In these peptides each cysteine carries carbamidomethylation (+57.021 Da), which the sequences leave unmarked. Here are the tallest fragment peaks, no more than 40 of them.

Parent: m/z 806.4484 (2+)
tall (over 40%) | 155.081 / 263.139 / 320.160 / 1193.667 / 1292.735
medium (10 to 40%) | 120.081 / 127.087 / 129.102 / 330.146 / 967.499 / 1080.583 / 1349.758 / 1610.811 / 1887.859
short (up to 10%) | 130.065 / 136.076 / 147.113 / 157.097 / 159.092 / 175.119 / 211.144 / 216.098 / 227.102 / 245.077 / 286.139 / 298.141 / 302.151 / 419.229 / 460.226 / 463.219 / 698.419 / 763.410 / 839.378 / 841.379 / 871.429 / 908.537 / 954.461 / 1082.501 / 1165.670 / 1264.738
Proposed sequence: GVEVGLAHGFLLVGPF (toss-up); or GVEVGLAHGFLIVGPF (toss-up)
The I/L forms fit the peaks equally well.
Matched peaks (first sequence): {"y2": 263.139, "y3": 320.160, "y4": 419.229, "b2": 157.097, "b3": 286.139, "b8": 763.410, "b10": 967.499, "b11": 1080.583, "b12": 1193.667, "b13": 1292.735, "b14": 1349.758, "y3-H2O": 302.151, "a2": 129.102, "a12": 1165.670, "a13": 1264.738, "internal GP-CO": 127.087, "internal GP": 155.081, "immonium F": 120.081}

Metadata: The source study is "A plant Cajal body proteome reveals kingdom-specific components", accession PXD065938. Species sampled: Nicotiana benthamiana. Recorded for this sample: material: leaf nuclear fractions and isolated Cajal bodies; extract: fluorescence-activated sorted nuclei and particles, crosslink reversed; method: label-free, Orbitrap Exploris 480, top20 HCD; pooled peak list. Digestion was done with trypsin. Fragment peaks have been charge-reduced to 1+ wherever their charge could be determined.